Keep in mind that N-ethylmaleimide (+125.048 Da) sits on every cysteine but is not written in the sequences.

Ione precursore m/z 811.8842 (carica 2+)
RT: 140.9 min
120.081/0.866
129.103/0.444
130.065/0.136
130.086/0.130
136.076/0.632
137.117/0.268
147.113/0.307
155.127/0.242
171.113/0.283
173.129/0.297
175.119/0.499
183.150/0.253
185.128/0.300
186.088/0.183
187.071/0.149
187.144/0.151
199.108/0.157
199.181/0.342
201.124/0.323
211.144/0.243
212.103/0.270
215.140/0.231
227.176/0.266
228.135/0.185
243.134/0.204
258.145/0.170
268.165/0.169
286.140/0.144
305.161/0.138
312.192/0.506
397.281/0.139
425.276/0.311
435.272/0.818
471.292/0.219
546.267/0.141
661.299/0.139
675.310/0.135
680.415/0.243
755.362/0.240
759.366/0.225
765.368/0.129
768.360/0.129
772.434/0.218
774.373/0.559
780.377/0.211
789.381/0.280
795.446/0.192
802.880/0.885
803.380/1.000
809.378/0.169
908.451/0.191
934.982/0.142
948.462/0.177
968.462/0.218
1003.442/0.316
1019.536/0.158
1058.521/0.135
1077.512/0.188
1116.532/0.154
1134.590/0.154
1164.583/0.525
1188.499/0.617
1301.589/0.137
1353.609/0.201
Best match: [+42.0106]-ARFEELCGDLFR
ID confidence: 75%
Identified fragments: y1 +R = 175.12; y3 +LF = 435.27; y7 = 948.46; y8 +E = 1077.51; y10 +FE = 1353.61; y11^2+ +R = 755.36; b4 = 546.27; b5 +E = 675.31; b9 = 1188.50; b10 +L = 1301.59; y2-NH3 = 305.16; parent-H2O^2+ = 802.88; parent-NH3^2+ = 803.38; int GDL = 286.14; imm. F = 120.08

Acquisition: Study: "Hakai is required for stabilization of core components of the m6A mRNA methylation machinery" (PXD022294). The sample derives from Drosophila melanogaster. Conditions of this sample: strain: S2R+; material: cells; silac mix: Hakai knockdown (heavy) vs lacZ control knockdown (light), forward. Digestion was done with trypsin. Acquired on Q Exactive Plus with HCD.